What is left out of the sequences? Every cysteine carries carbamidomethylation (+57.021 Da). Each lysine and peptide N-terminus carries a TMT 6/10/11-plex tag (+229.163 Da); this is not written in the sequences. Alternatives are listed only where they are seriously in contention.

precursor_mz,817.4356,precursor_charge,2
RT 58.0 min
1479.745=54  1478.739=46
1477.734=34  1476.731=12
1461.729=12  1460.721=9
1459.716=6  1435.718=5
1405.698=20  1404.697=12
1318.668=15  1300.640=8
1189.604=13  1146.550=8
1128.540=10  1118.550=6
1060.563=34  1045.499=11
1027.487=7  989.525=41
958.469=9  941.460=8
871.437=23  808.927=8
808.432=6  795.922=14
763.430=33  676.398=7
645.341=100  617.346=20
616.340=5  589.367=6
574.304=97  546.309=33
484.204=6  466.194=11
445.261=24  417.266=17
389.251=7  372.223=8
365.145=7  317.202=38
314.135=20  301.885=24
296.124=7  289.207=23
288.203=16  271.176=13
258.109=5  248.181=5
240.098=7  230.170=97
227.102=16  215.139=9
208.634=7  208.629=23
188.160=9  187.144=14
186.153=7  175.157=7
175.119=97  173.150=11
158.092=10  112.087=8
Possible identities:
  SQEAPESSTVTLR [99%]
Formula: C65[13C]4H117N18[15N]O26
Calculated mass: 1632.8522 Da
Share of listed intensity explained: 71%
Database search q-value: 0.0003
Source protein: Obscurin (Obscn, A2AAJ9)
Organism: Mus musculus
Order not fixed by the main ion series: P5-E6
Assigned peaks: y1 = 175.119; y2 = 288.203; y3 = 389.251; y5 = 589.367; y6 = 676.398; y7 = 763.430; y9 = 989.525; y10 = 1060.563; y11 = 1189.604; b1 = 317.202; b2 = 445.261; b3 = 574.304; b4 = 645.341; b6 = 871.437; b7 = 958.469; b8 = 1045.499; b9 = 1146.550; y1-NH3 = 158.092; y2-NH3 = 271.176; y3-NH3 = 372.223; y12-NH3 = 1300.640; b8-H2O = 1027.487; b9-H2O = 1128.540; a1 = 289.207; a2 = 417.266; a3 = 546.309; a4 = 617.346; a9 = 1118.550; prec-H2O++ = 808.432; prec-NH3++ = 808.927; int. TL-CO = 187.144; int. TL = 215.139; int. PE = 227.102; int. QE-H2O = 240.098; int. QE = 258.109; int. PES-H2O = 296.124; int. PES = 314.135; imm R-NH3 = 112.087; whole tag = 230.170

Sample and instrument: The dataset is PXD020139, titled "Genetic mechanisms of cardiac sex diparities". The sample material stems from Mus musculus. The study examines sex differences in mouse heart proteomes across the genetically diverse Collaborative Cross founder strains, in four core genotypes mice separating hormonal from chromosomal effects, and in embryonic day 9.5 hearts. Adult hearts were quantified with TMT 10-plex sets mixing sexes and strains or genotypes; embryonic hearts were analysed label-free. The enzyme used for digestion was trypsin. Mass spectrometer: Q Exactive HF. Fragmentation method: HCD.